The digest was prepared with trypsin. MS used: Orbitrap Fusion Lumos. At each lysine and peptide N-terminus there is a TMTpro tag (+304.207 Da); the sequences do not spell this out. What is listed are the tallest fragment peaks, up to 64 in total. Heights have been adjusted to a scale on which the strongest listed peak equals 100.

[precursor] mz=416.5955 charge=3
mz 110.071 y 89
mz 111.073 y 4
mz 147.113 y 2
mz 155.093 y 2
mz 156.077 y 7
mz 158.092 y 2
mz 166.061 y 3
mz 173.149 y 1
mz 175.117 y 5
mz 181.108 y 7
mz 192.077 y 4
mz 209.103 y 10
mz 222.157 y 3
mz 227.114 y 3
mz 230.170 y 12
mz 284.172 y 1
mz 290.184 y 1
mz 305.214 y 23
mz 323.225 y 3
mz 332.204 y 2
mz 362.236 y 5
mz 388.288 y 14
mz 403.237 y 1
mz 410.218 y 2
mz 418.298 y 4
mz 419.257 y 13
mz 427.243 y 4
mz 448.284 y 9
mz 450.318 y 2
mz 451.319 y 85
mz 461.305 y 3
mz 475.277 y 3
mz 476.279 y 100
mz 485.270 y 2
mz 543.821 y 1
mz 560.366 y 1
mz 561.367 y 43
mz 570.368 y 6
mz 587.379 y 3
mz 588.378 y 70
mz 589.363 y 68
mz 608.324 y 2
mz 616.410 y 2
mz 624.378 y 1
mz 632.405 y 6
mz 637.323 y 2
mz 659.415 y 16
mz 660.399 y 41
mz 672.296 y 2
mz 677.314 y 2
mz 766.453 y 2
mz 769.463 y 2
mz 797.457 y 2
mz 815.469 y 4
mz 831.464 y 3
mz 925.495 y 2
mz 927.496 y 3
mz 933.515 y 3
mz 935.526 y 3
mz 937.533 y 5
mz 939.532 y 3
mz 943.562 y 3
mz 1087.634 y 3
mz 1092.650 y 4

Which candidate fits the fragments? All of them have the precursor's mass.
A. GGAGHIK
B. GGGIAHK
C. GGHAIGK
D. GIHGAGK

Answer: B, GGGIAHK.

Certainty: 99%
Annotation: y1 at 451.319, y2 at 588.378, y3 at 659.415, b1 at 362.236, b2 at 419.257, b3 at 476.279, b4 at 589.363, b5 at 660.399, b6 at 797.457, y2-H2O at 570.368, a3 at 448.284, a4 at 561.367, a5 at 632.405, a6 at 769.463, internal AH-CO at 181.108, internal AH at 209.103, imm. H at 110.071, cleaved tag at 305.214, imm. H isotope at 111.073